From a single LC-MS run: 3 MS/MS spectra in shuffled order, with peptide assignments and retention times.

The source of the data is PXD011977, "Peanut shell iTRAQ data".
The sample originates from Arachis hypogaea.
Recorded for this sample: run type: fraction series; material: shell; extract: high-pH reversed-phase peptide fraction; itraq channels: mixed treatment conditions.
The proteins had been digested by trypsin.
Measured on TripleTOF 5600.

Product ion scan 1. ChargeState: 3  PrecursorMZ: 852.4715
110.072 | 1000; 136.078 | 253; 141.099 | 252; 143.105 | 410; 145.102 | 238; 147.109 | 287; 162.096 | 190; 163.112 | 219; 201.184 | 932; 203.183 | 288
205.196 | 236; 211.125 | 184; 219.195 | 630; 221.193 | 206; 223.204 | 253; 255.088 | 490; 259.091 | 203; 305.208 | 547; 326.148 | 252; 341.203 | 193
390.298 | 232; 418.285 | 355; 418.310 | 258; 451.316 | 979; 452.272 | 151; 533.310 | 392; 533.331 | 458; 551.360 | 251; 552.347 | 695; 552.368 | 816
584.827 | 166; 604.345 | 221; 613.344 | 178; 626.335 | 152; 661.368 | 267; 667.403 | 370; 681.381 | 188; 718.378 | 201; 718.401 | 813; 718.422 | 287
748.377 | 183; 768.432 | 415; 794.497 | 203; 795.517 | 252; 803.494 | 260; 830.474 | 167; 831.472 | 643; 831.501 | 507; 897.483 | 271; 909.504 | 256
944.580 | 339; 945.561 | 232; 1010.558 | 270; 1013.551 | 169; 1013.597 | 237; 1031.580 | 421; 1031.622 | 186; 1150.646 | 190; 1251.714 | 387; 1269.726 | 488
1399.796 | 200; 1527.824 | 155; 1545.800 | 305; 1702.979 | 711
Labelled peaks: 451.32 is y1, 552.37 is y2, 667.40 is y3, 768.43 is y4, 897.48 is y5, 1010.56 is y6, 533.33 is b2, 718.40 is b5, 831.50 is b6, 944.58 is b7, 1031.62 is b8, 584.83 is b9++, 1269.73 is b10, 1545.80 is b12, 1013.60 is b8-H2O, 1150.65 is b9-H2O, 1251.71 is b10-H2O, 1527.82 is b12-H2O, 390.30 is a1, 803.49 is a6, 326.15 is internal SHT, 110.07 is imm H
Candidates: {"[+304.2054]-LDAGGILSHTFELETN[+0.9840]TK[+304.2054]": "99%"}
tR = 38.2 min

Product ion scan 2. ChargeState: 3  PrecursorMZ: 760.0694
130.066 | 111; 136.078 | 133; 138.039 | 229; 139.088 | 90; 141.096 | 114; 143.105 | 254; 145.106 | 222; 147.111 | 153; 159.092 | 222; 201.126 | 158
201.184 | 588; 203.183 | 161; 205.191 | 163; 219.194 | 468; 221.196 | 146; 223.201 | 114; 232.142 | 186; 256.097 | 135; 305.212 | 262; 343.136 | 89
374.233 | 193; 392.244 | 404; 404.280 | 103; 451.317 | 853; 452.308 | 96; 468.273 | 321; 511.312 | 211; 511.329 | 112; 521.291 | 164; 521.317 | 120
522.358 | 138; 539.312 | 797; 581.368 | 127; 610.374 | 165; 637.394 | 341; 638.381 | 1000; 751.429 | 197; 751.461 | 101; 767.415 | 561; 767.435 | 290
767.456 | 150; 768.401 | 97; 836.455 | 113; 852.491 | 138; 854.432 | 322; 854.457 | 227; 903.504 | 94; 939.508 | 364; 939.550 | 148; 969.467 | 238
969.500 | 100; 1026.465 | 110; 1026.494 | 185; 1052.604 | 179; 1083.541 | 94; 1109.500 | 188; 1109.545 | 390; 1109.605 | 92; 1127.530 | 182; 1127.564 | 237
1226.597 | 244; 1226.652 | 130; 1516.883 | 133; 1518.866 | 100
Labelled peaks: 451.32 is y1, 637.39 is y2, 751.43 is y3, 852.49 is y4, 939.51 is y5, 1052.60 is y6, 392.24 is b1, 539.31 is b2, 638.38 is b3, 767.42 is b4, 854.46 is b5, 969.47 is b6, 1026.49 is b7, 1127.56 is b8, 1226.60 is b9, 836.46 is b5-H2O, 1109.55 is b8-H2O, 511.31 is a2, 159.09 is imm W, 305.21 is intact tag
Candidates: {"[+304.2054]-SFVESN[+0.9840]GTVLSTNWK[+304.2054]": "99%"}
tR = 29.6 min

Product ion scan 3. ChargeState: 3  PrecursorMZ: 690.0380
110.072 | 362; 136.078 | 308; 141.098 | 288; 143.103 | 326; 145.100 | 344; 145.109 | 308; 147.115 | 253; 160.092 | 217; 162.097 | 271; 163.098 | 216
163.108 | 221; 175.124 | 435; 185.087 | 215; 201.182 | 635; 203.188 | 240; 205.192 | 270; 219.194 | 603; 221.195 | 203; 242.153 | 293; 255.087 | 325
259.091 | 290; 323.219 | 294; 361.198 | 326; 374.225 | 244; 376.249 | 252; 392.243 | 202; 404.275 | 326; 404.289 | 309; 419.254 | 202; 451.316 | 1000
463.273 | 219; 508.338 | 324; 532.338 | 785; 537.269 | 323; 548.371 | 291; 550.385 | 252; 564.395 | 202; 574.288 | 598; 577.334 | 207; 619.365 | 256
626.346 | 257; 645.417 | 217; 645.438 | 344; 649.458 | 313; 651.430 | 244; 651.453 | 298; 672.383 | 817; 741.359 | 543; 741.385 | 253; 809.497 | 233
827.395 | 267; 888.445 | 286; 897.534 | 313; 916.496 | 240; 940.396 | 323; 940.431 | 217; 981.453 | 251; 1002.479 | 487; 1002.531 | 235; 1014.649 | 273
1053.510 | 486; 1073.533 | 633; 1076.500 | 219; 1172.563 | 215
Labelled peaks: 451.32 is y1, 564.40 is y2, 651.43 is y3, 809.50 is y5, 392.24 is b1, 463.27 is b2, 626.35 is b3, 741.39 is b4, 888.45 is b5, 1002.48 is b6, 1073.53 is b7, 136.08 is imm Y
Candidates: {"[+304.2054]-SAYDFNAVSSASLK[+304.2054]": "99%"}
tR = 22.2 min